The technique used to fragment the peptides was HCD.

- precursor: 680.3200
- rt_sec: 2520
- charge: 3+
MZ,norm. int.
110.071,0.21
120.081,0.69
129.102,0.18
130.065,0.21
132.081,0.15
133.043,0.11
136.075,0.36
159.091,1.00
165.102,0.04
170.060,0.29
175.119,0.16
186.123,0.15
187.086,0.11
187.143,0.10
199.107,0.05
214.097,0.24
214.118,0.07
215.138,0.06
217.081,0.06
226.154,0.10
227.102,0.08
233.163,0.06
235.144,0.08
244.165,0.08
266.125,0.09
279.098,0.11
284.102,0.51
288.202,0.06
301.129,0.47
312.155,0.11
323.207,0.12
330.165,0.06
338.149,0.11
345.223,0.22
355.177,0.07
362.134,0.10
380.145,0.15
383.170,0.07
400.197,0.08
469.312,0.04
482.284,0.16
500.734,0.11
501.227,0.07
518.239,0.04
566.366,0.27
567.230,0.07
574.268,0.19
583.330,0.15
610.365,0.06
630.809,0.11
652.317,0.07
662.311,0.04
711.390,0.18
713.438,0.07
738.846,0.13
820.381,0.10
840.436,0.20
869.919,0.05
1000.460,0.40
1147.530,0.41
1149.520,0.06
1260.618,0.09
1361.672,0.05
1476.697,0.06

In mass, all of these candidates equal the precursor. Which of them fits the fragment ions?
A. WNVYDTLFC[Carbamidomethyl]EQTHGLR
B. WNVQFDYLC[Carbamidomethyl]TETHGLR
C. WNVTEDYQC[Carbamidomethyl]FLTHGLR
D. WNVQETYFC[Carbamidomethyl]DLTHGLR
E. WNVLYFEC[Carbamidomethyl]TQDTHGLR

A fits best. Counting the matched b and y ions gives 20 for A, 9 for B, 9 for C, 9 for D and 9 for E.

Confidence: 0.99
Peak labels: 110.071 immonium H | 120.081 immonium F | 133.043 immonium C(cam) | 136.075 immonium Y | 159.091 immonium W | 175.119 y1 | 186.123 internal NV-28 | 187.143 internal TL-28 | 214.118 internal NV | 215.138 internal TL | 217.081 internal DT | 279.098 internal YD | 284.102 b2-17 | 288.202 y2 | 301.129 b2 | 312.155 internal DTL-18 | 330.165 internal DTL | 345.223 y3 | 362.134 internal YDT-18 | 380.145 internal YDT | 383.170 b3-17 | 400.197 b3 | 482.284 y4 | 500.734 y8^2 | 574.268 y9^2 | 583.330 y5 | 630.809 y10^2 | 711.390 y6 | 738.846 y12^2 | 820.381 y13^2 | 840.436 y7 | 869.919 y14^2 | 1000.460 y8 | 1147.530 y9 | 1260.618 y10 | 1361.672 y11 | 1476.697 y12